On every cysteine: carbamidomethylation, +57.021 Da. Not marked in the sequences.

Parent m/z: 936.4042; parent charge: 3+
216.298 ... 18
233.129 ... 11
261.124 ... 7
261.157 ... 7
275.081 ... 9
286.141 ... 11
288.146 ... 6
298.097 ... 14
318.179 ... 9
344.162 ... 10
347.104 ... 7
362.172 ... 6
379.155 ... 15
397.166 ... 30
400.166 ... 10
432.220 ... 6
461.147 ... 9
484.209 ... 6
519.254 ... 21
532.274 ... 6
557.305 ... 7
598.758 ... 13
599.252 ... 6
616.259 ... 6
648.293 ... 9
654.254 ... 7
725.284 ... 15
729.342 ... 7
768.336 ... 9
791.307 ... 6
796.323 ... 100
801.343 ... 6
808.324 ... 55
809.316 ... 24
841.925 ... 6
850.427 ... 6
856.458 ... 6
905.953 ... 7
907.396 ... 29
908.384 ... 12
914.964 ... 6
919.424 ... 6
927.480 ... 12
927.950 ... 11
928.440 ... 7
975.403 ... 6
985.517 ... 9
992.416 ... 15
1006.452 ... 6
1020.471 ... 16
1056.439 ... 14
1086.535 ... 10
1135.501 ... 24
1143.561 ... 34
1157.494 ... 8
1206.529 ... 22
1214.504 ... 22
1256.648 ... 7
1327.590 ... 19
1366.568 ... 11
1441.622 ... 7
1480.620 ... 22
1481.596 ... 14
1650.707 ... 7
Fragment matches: y2 +NK at 261.157 | y3 +G at 318.179 | y4 +N at 432.220 | y5 +S at 519.254 | y6 +E at 648.293 | y7 +C at 808.324 | y8 +V at 907.396 | y9 +L at 1020.471 | y10 +D at 1135.501 | y11 +A at 1206.529 | y12 +C at 1366.568 | y13 +N at 1480.620 | y15 +GI at 1650.707 | y18++ +PYT at 1006.452 | b2 +HC at 298.097 | b3 +V at 397.166 | b5 +PC at 654.254 | b6 +A at 725.284 | b7 +A at 796.323 | b9 +PY at 1056.439 | b10 +T at 1157.494 | b11 +G at 1214.504 | b12 +I at 1327.590 | b13 +N at 1441.622 | b14++ +C at 801.343 | y7-NH3 at 791.307 | b3-H2O at 379.155 | b11-H2O++ at 598.758 | internal-PY-CO at 233.129 | internal-PY at 261.124 | internal-NC at 275.081 | internal-PYT-H2O at 344.162 | internal-CAD at 347.104 | internal-PYT at 362.172 | internal-PCAA at 400.166 | internal-NCAD at 461.147 | internal-PYTGI at 532.274
Rank 1: HCVPCAAPYTGINCADLVCESNGNK
Confidence: 99%
Alternatives: -
PTMs: only the fixed ones; Elemental formula: C114H179N35O40S4; Calculated monoisotopic mass: 2806.1931 Da; Error: -0.8 ppm; Bonds covered: 20 of 24; Precursor neutral mass: 2806.191 Da; Order not fixed by the main ion series: H1-C2, P4-C5, P8-Y9, N24-K25

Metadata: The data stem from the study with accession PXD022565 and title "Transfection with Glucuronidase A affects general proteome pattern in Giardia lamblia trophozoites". Sample origin: Giardia duodenalis assemblage B. Trophozoite pellets lysed in 8 M urea, reduced, alkylated, acetone precipitated, trypsin digested; 500 ng injected in triplicate on EASY-nLC 1000 C18 60 min gradient, Q Exactive HF, top-15 data-dependent acquisition. Sample details: strain: WBC6; material: trophozoites; genotype: wild type (untransfected); medium: modified TYI-S-33. The peptides come from proteins digested with trypsin. The peptide ions were fragmented by HCD; the mass spectrometer was Q Exactive HF.